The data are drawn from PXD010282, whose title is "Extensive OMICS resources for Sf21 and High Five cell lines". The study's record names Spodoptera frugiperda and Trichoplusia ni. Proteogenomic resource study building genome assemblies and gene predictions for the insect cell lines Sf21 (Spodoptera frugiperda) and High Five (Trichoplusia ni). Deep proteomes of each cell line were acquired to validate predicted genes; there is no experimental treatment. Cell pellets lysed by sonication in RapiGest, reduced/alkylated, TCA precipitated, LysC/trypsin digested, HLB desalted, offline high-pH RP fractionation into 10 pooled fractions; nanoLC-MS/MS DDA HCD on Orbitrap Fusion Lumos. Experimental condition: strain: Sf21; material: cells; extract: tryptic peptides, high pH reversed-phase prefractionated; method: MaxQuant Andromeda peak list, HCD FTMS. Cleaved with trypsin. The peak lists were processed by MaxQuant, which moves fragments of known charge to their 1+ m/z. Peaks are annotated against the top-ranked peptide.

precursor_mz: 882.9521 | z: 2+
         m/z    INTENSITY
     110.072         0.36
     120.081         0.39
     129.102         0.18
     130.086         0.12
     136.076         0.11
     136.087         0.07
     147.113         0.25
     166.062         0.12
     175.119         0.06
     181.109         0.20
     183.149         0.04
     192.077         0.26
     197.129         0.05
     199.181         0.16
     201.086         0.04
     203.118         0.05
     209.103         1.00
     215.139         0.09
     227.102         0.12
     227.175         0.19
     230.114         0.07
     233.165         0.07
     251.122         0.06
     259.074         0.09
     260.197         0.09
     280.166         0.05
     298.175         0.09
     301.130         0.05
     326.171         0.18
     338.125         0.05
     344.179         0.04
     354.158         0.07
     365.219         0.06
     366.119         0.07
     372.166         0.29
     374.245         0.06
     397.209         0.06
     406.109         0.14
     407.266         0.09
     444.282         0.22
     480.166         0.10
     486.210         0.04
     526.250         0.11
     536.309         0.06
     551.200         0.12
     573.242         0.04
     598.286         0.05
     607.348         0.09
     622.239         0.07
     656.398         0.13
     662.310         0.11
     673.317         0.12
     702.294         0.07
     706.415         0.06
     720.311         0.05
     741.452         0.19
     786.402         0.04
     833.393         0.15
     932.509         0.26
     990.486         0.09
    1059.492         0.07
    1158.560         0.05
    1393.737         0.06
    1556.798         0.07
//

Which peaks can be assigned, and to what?
imm. H 110.072, imm. F 120.081, y1-H2O 129.102, y1-NH3 130.086, imm. Y 136.076, y1 147.113, a2 181.109, internal AE 201.086, b2 209.103, internal PE 227.102, y2 260.197, internal HY 301.130, internal PEV 326.171, b3-H2O 354.158, b3 372.166, internal PEVA 397.209, y3 407.266, b4 486.210, internal PEVAE 526.250, y4 536.309, b5 573.242, y5 607.348, internal PEVAEF 673.317, b6-H2O 702.294, y6 706.415, b6 720.311, b7 833.393, y8 932.509, b9 1059.492, b10 1158.560, y12 1393.737, y13 1556.798

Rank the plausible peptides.
AHYNSFLPEVAEFIK
Probability correct: 99%

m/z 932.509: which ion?
m/z 932.509 is identified as y8, representing the last 8 residues (PEVAEFIK), charge 1+.

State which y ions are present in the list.
y1, y2, y3, y4, y5, y6, y8, y12 and y13.